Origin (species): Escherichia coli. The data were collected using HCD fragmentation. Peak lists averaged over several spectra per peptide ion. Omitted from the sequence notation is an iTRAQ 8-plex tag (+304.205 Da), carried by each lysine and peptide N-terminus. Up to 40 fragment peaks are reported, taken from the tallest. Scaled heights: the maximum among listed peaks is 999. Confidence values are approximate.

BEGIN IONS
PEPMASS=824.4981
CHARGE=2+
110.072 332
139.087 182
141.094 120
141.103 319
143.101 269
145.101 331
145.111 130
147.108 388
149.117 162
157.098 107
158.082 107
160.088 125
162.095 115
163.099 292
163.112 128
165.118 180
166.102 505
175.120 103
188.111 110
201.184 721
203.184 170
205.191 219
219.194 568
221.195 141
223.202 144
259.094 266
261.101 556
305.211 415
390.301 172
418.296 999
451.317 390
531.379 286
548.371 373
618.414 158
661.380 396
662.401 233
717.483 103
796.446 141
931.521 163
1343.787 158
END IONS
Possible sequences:
1. LISVGPDNPK [very strong]
Formula: C60[13C]14H126N18[15N]2O21
Theoretical neutral mass: 1646.9817 Da
Explained intensity: 28%
Bonds covered: 6 of 9
Protein: Periplasmic beta-glucosidase (bglX, P33363)
Organism: Escherichia coli
Order taken from the database: G5-N8
What each peak is:
* 451.317 = y1+
* 548.371 = y2+
* 931.521 = y6+
* 418.296 = b1+
* 531.379 = b2+
* 618.414 = b3+
* 717.483 = b4+
* 390.301 = a1+
* 305.211 = whole tag